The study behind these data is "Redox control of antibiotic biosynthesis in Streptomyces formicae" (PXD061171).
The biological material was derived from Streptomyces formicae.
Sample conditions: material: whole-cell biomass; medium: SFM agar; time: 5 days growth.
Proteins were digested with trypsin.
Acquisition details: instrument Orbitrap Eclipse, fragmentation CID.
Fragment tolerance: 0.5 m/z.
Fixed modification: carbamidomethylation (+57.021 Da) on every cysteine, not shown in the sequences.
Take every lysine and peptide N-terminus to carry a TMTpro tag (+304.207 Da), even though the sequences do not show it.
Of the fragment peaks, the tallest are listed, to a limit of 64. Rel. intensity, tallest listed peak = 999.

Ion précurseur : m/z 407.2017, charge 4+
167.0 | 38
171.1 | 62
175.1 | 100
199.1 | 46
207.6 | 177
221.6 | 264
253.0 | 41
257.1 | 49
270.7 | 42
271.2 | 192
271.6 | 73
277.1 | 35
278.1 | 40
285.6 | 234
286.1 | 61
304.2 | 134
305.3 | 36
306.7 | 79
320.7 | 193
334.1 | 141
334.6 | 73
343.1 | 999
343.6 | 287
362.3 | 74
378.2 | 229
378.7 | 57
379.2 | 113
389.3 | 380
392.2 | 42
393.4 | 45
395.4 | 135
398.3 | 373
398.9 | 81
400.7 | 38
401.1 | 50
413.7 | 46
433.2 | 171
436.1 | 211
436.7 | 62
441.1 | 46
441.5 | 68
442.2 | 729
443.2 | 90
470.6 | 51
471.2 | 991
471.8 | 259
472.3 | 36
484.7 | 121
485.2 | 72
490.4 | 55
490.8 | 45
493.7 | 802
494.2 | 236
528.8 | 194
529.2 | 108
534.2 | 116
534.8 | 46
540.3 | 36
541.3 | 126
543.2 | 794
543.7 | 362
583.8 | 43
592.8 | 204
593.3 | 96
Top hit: HVVDADDHEER (confidence 99%)
Theoretical neutral mass: 1624.7766 Da
Error: +0.7 ppm
Explained intensity: 58%
Species: Streptomyces formicae
Neutral mass: 1624.778 Da
Order not fixed by the main ion series: A5-D6
Interpreted peaks:
175.1: y1
221.6: b1(2+)
271.2: b2(2+)
304.2: y2
320.7: b3(2+)
343.1: y5(2+)
378.2: b4(2+)
433.2: y3
436.1: y7(2+)
442.2: b1
443.2: b1 13C
471.2: b6(2+)
484.7: b10(3+) or y8-18(2+)
493.7: y8(2+)
528.8: b7(2+)
541.3: b2
543.2: y9(2+)
592.8: y10(2+)